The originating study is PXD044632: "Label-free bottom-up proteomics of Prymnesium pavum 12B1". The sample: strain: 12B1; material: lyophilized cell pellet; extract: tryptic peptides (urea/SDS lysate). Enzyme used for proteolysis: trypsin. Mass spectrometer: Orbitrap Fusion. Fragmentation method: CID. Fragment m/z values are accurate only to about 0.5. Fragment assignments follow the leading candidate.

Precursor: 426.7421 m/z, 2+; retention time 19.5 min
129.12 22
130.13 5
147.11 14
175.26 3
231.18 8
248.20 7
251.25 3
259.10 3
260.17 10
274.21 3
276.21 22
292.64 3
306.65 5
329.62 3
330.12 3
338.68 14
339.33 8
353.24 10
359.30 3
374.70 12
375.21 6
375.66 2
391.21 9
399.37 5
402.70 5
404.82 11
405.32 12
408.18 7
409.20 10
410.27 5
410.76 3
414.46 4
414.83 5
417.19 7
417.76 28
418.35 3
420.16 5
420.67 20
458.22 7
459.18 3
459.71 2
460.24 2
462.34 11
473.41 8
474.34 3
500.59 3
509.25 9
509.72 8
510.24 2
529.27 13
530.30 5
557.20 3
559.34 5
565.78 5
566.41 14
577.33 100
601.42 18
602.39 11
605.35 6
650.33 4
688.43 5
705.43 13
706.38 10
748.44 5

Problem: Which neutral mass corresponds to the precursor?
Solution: The neutral mass is 851.470 Da, from (m/z − 1.00728) × 2.

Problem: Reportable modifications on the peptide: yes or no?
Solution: Nope.

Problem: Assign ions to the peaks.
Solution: 577.33 [y5+], 417.76 [parent-H2O++], 276.21 [b2+], 129.12 [y1-H2O+], 147.11 [y1+], 705.43 [y6+], 462.34 [y4+], 353.24 [y6++], 391.21 [b3+], 231.18 [y2-NH3+], 605.35 [b5+], 559.34 [y5-H2O+], 259.10 [b2-NH3+]

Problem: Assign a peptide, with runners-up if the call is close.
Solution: FKDTLTK
Conf.: confident
Other contenders: -